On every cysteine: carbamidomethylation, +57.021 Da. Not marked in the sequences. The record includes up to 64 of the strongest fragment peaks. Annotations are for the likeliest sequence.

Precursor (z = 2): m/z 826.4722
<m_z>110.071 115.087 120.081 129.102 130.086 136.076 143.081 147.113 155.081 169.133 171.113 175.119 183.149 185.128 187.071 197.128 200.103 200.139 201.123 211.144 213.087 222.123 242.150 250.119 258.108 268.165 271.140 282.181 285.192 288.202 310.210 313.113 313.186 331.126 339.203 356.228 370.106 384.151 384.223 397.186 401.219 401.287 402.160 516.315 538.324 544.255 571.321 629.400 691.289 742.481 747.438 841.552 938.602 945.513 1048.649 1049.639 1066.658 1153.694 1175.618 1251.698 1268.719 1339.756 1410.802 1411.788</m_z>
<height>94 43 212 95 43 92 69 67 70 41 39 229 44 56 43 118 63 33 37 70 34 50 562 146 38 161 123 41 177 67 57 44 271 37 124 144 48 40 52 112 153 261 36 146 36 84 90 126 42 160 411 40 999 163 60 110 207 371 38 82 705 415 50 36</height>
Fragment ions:
- int(AA-CO), 115.09
- int(AA), 143.08
- int(PV-CO), 169.13
- int(GL), 171.11
- y1, 175.12
- int(LA), 185.13
- int(AN(+0.98)), 187.07
- int(PV), 197.13
- b3, 242.15
- int(AAN(+0.98)), 258.11
- a4, 285.19
- y2, 288.20
- int(PVL), 310.21
- int(N(+0.98)SQ-H2O), 313.11
- b4, 313.19
- int(N(+0.98)SQ), 331.13
- a5, 356.23
- b5, 384.22
- y3, 401.29
- int(AN(+0.98)SQ), 402.16
- y4, 516.32
- int(PVLLD), 538.32
- y5, 629.40
- y6, 742.48
- y7, 841.55
- y8, 938.60
- y9-H2O, 1048.65
- y9-NH3, 1049.64
- y9, 1066.66
- y10, 1153.69
- y11-NH3, 1251.70
- y11, 1268.72
- y12, 1339.76
- y13, 1410.80
Potential peptides:
1. AGLAAN(+0.98)SQPVLLDLLR (99%)
Modified residues: deamidation on N6; Precursor mass error: -0.4 ppm; Explained intensity: 68%; Cleavages seen: 13 of 15; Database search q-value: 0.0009; Residues whose order the peaks leave open: A1-L3

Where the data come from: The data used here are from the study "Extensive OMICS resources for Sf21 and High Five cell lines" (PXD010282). The study covers Spodoptera frugiperda and Trichoplusia ni. Experimental condition: strain: Sf21; material: cells; extract: tryptic peptides, high pH reversed-phase prefractionated; method: MaxQuant Andromeda peak list, HCD FTMS. Proteins were cut into peptides with trypsin. Peaks come from MaxQuant's processed lists, in which most multiply charged fragments are given as 1+.